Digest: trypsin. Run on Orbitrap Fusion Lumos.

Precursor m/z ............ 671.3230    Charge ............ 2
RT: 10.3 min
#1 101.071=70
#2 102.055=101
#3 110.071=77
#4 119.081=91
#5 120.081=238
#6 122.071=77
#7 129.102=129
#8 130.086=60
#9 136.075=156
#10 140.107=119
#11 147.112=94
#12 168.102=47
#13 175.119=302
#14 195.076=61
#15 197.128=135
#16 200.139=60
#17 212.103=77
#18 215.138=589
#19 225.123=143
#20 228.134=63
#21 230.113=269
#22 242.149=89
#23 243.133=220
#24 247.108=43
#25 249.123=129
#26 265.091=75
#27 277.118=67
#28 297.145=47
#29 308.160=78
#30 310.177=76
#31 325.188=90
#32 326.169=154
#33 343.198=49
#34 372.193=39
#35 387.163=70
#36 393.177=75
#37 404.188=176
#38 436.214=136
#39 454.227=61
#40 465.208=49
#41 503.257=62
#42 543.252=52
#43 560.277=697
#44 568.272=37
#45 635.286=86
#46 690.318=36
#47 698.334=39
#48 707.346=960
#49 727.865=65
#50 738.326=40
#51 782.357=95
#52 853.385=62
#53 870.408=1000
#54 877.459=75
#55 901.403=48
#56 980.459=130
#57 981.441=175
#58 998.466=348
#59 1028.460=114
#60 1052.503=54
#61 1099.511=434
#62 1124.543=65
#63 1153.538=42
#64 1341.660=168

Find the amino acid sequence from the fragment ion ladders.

At charge 2+, a precursor m/z of 671.3230 gives a neutral mass of 1340.631 Da.

In the y series, reading runs from the C-terminus and begins at water plus a proton (19.018):
y1 175.119: +156.101 = R
y3 404.188: +229.069 = perhaps D + N (order unknown)
y4 503.257: +99.069 = V
y5 560.277: +57.020 = G
y6 707.346: +147.069 = F
y7 870.408: +163.062 = Y
y8 998.466: +128.058 = Q
y9 1099.511: +101.045 = T
Step from the final y ion to the whole peptide (MH+): 242.13 = perhaps E + L/I, or K + N (order unknown)

In the b series, reading runs from the N-terminus and begins at a proton (1.007):
b2 243.133: +242.126 = perhaps E + L/I, or K + N (order unknown)
b? 1052.503: +809.370 = a gap (residues unknown)
From the final b ion to the full peptide (MH+, water subtracted): 271.13 = perhaps D + R (order unknown)

b 1052.503 plus y 404.188 differs from the neutral mass plus two protons by 114.04 = N
b 1052.503 plus y 175.119 differs from the neutral mass plus two protons by 115.02 = D

Partial sequence: [242.126]TQYFGVNDR.

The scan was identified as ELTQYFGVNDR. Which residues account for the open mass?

EL weighs 242.127, for the gap of 242.126.
Total: 1340.636 Da calculated, 1340.631 Da from the precursor.

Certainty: almost certain
Assignments:
ion	m/z
y1	175.119
y3	404.188
y4	503.257
y5	560.277
y6	707.346
y7	870.408
y8	998.466
y9	1099.511
b2	243.133
b9	1052.503
y3-NH3	387.163
y5-NH3	543.252
y6-NH3	690.318
y7-NH3	853.385
y8-H2O	980.459
y8-NH3	981.441
b2-H2O	225.123
b3-H2O	326.169
b4-H2O	454.227
a1	102.055
a2	215.138
internal TQ-H2O	212.103
internal TQ	230.113
internal LTQ-H2O	325.188
internal LTQ	343.198
internal TQY	393.177
immonium Q	101.071
immonium F	120.081
immonium Y	136.075